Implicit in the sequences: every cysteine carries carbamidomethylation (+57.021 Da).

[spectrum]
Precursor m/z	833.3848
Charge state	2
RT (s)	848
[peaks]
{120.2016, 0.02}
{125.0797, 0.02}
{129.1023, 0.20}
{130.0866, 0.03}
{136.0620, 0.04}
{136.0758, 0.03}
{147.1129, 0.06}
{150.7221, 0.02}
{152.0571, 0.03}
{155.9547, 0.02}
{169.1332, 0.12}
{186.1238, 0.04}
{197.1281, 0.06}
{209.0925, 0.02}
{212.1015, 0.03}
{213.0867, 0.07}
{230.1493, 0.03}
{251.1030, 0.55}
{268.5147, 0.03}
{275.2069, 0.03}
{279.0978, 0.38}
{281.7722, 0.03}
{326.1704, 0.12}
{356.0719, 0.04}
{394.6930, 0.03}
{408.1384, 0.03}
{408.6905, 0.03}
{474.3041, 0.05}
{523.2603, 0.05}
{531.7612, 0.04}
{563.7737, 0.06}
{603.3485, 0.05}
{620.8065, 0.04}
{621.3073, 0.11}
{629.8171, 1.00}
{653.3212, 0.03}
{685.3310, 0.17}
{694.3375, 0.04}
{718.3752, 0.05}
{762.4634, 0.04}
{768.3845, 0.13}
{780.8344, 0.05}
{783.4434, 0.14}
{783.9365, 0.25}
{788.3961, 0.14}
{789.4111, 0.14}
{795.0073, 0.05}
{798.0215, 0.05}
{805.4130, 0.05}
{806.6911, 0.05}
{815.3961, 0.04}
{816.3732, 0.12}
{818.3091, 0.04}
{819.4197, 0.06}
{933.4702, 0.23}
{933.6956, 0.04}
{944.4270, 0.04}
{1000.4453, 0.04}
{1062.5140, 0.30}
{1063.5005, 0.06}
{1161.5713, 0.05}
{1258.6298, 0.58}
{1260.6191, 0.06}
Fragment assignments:
147.1129 y1 +K
275.2069 y2 +K
474.3041 y4 +AQ
603.3485 y5 +E
718.3752 y6 +D
819.4197 y7 +T
933.4702 y8 +N
1062.5140 y9 +E
531.7612 y9++
1161.5713 y10 +V
1258.6298 y11 +P
629.8171 y11++
694.3375 y12++ +E
279.0978 b2 +DY
408.1384 b3 +E
129.1023 y1-H2O
130.0866 y1-NH3
620.8065 y11-H2O++
621.3073 y11-NH3++
685.3310 y12-H2O++
251.1030 a2
169.1332 PV-CO internal
197.1281 PV internal
326.1704 EPV internal
136.0758 Y immonium
Plausible peptides:
  DYEPVENTDEAQKK	confident, 99%
Molecular formula: C70H108N18O29
Theoretical neutral mass: 1664.7530 Da
Intensity explained: 67%
Backbone bonds with an ion: 11 of 13
From protein: ADP-ribosylation factor GTPase-activating protein 3 (ARFGAP3, Q9NP61)
Stretches of unproven order: D1-Y2, A11-Q12

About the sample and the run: The biological source of the sample is Homo sapiens. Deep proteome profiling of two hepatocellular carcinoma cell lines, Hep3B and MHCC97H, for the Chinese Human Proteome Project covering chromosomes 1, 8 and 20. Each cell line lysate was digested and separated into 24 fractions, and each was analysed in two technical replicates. Sample details: run type: fraction series; strain: Hep3B; material: cells; health: hepatocellular carcinoma; method: Q Exactive, data-dependent LC-MS/MS; fraction: fraction 4. Which fragmentation method? HCD.